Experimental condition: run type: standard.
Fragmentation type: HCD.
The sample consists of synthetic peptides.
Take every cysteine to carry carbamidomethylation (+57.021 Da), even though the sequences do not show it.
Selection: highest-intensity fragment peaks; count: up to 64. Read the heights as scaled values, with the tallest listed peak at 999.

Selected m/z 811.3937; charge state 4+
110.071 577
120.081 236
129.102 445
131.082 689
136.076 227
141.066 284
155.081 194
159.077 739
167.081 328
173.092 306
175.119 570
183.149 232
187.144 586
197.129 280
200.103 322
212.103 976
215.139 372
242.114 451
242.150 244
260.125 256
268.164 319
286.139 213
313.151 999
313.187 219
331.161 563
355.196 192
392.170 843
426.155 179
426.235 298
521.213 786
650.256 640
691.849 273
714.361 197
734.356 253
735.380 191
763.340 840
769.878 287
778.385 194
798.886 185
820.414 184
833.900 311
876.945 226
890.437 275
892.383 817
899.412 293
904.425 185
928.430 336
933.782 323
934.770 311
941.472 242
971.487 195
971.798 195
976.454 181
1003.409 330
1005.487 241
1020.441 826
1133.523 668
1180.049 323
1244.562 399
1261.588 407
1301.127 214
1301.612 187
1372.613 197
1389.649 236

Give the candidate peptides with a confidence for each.
ASATIAQIEHRLHQCHQQLQELEEGCR 99%

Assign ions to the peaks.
{"b4-H2O": 313.151, "b3-H2O": 212.103, "y3": 392.170, "y6": 763.340, "y8": 1020.441, "y7": 892.383, "y4": 521.213, "b2": 159.077, "a2": 131.082, "y9": 1133.523, "y5": 650.256, "int(TI-CO)": 187.144, "immonium H": 110.071, "y1": 175.119, "b4": 331.161, "int(SAT-H2O)": 242.114, "y10": 1261.588, "y10-NH3": 1244.562, "int(TI)": 215.139, "y8-NH3": 1003.409, "y22+++": 933.782, "int(AQ)": 200.103, "int(AT)": 173.092, "b5-H2O": 426.235, "b2-H2O": 141.066, "int(TI-H2O)": 197.129, "int(SAT)": 260.125, "int(QI)": 242.150, "y11": 1389.649, "int(IAQ)": 313.187, "y11-NH3": 1372.613, "int(AT-H2O)": 155.081, "int(HQC)": 426.155}

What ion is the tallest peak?
m/z 313.151 is labelled b4-H2O, which refers to the first 4 residues (ASAT), charge 1+ after loss of water.

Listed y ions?
y1, y3, y4, y5, y6, y7, y8, y9, y10, y11 and y22.